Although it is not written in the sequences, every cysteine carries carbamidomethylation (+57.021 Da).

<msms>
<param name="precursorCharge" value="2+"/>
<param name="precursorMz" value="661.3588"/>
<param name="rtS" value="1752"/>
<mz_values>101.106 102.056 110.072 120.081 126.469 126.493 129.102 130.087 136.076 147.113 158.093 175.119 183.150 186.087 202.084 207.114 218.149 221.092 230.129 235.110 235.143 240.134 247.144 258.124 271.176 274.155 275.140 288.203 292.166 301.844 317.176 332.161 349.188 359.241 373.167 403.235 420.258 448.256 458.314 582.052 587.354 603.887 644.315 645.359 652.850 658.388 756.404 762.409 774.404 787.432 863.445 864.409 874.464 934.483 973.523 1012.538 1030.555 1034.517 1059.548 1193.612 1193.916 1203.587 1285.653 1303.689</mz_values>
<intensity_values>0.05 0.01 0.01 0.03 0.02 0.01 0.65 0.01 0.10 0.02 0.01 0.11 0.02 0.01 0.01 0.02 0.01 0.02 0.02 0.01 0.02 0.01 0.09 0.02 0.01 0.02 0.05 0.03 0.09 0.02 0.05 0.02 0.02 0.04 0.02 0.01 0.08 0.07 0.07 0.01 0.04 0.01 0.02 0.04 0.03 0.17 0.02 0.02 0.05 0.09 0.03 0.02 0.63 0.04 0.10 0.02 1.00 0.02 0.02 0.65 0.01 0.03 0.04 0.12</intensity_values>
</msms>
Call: KYGVSEAEVALR, probability 99%
Calculated mass: 1320.7038 Da | Matched intensity: 68% | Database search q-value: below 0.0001 | Precursor neutral mass: 1320.703 Da
Peak annotations: 101.106 a1 | 102.056 Imm-E | 136.076 Imm-Y | 158.093 y1-17 | 175.119 y1 | 221.092 int YG | 271.176 y2-17 | 274.155 b2-18 | 275.140 b2-17 | 288.203 y2 | 292.166 b2 | 332.161 b3-17 | 349.188 b3 | 359.241 y3 | 420.258 a4 | 448.256 b4 | 458.314 y4 | 587.354 y5 | 652.850 p-17(2+) | 658.388 y6 | 787.432 y7 | 864.409 b8 | 874.464 y8 | 1012.538 y10-18 | 1030.555 y10 | 1034.517 b10 | 1193.612 y11

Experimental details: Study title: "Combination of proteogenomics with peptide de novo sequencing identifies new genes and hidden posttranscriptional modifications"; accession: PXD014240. Species sampled: Sordaria macrospora. Proteins were cut into peptides with trypsin.